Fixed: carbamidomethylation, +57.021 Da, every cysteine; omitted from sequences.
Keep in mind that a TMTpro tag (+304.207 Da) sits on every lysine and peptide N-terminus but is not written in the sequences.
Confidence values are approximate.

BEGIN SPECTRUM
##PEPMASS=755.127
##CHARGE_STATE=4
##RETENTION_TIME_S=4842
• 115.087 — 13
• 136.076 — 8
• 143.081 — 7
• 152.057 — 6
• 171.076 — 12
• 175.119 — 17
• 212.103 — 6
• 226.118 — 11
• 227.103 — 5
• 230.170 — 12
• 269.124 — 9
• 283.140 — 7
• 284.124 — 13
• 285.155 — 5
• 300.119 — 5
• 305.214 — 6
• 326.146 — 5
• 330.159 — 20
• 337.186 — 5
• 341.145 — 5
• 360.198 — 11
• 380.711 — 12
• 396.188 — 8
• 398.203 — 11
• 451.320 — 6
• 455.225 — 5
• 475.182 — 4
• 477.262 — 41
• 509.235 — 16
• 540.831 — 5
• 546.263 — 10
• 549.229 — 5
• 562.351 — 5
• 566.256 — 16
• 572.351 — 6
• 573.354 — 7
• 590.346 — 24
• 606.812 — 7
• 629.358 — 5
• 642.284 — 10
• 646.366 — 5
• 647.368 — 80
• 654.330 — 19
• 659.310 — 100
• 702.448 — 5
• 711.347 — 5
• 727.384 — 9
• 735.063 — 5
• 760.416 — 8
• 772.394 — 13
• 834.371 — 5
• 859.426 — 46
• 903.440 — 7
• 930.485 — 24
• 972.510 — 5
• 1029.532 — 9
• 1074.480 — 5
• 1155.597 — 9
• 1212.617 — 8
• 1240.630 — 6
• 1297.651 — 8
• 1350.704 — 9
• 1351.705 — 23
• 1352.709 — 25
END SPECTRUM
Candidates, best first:
1. GDIGP(+15.99)P(+15.99)GPQGP(+15.99)P(+15.99)GPQGPNGLSIP(+15.99)GEQGR (confidence 0.35)
2. GDIGP(+15.99)P(+15.99)GPQGPP(+15.99)GP(+15.99)QGPNGLSIP(+15.99)GEQGR (confidence 0.35)
The peaks do not settle the modification site.
Neutral mass: 3016.479 Da
Fragment annotation, taking the likeliest candidate: 659.310 -> y6 | 647.368 -> b4 | 859.426 -> y8 | 477.262 -> b2 | 930.485 -> b7 | 590.346 -> b3 | 330.159 -> y6²⁺ | 175.119 -> y1 | 566.256 -> int P(+15.99)P(+15.99)GPQG | 509.235 -> int P(+15.99)P(+15.99)GPQ | 772.394 -> y7 | 284.124 -> int GP(+15.99)P(+15.99) | 171.076 -> int GP(+15.99) | 226.118 -> int PQ | 360.198 -> y3 | 546.263 -> y5 | 642.284 -> y6-NH3 | 1155.597 -> b9 | 269.124 -> int GPN | 1029.532 -> y10 | 1212.617 -> b10 | 760.416 -> b5 | 396.188 -> int P(+15.99)GPQ | 1297.651 -> y13 | 283.140 -> int GPQ | 143.081 -> int GP(+15.99)-CO | 903.440 -> y18²⁺ | 1240.630 -> y12 | 305.214 -> cleaved tag | 212.103 -> int PN | 562.351 -> a3 | 285.155 -> int NGL | 972.510 -> y9 | 326.146 -> int GPNG | 227.103 -> int P(+15.99)P(+15.99) | 629.358 -> b4-H2O | 341.145 -> int GP(+15.99)P(+15.99)G | 300.119 -> int P(+15.99)GE

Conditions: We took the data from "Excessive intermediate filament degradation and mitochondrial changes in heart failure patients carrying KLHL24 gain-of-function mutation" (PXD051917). Organism(s): Homo sapiens. Protease for the digest: trypsin. Setup: Orbitrap Exploris 480, HCD.